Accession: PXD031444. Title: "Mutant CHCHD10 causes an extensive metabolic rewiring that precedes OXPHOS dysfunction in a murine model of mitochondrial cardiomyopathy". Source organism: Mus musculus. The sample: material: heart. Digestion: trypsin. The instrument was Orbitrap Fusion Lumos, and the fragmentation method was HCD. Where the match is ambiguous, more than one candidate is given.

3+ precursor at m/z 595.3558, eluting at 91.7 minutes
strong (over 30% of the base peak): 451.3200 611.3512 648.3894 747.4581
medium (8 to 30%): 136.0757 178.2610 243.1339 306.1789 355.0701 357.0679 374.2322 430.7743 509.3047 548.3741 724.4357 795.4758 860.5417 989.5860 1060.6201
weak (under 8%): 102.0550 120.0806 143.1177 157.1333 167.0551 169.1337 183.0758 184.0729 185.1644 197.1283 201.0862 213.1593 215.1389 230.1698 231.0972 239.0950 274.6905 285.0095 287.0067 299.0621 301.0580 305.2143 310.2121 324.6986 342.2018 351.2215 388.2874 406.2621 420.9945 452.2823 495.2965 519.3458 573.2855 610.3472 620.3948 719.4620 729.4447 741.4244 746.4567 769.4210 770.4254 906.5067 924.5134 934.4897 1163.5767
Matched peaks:
  451.3200 y1
  611.3512 y2
  306.1789 y2 2+
  724.4357 y3
  795.4758 y4
  924.5134 y5
  406.2621 b1
  519.3458 b2
  648.3894 b3
  747.4581 b4
  860.5417 b5
  989.5860 b6
  1060.6201 b7
  906.5067 y5-H2O
  729.4447 b4-H2O
  620.3948 a3
  719.4620 a4
  183.0758 internal EA-H2O
  185.1644 internal VL-CO
  201.0862 internal EA
  213.1593 internal VL
  215.1389 internal LE-CO
  243.1339 internal LE
  342.2018 internal LEV
  102.0550 imm. E
  305.2143 whole tag
Best match: [TMTpro]-TLEVLEALC[Carbamidomethyl]K[TMTpro] (0.99)
Modified residues: a TMTpro tag on the N-terminus, carbamidomethylation on C9 and a TMTpro tag on K10
Chemical formula: C67[13C]14H140N14[15N]4O23S
Theoretical neutral mass: 1783.0411 Da
Share of listed intensity explained: 65%
Bonds covered: 9 of 9
From protein: BLOC-1-related complex subunit 6 (Borcs6, Q9D6W8)
Residues: 351-360
Observed mass: 1783.046 Da
Stretches of unproven order: none